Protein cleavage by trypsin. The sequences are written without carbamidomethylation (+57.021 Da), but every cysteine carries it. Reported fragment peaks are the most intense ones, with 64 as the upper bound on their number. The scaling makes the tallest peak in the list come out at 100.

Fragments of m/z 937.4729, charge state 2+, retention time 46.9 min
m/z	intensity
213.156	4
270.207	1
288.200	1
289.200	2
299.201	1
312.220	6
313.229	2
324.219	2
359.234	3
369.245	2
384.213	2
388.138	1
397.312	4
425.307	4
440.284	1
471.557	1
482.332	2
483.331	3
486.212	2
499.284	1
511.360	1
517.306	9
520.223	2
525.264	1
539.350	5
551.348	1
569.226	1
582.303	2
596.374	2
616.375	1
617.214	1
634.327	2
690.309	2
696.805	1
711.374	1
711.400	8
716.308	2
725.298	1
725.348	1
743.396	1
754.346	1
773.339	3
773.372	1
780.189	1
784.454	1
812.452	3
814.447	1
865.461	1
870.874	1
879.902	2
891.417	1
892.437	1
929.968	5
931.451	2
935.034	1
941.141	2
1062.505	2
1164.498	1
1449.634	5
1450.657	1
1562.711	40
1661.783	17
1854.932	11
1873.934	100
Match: VVIIGGGDTGNDCVGTAIR (90%); alternatively VIVIGGGDTGNDCVGTAIR (5%)
These differ by one swap of neighbours.
Elemental formula: C77H132N24O28S; Calculated monoisotopic mass: 1872.9364 Da; Precursor error: -2.7 ppm; Bonds covered: 12 of 18; Neutral mass: 1872.931 Da; Order taken from the database: V1-I3, G10-N11, D12-C13, G15-T16, I18-R19
What each peak is for the first candidate:
288.200,y(2)+
312.220,b(3)+
359.234,y(3)+
397.312,a(4)+
425.307,b(4)+
482.332,b(5)+
511.360,a(6)+
517.306,y(5)+
539.350,b(6)+
596.374,b(7)+
616.375,y(6)+
696.805,y(14)++
711.400,b(8)+
716.308,y(15)-H2O++
773.339,y(16)-NH3++
784.454,a(9)+
812.452,b(9)+
891.417,y(8)+
1062.505,y(10)+
1449.634,y(15)+
1562.711,y(16)+
1873.934,parent+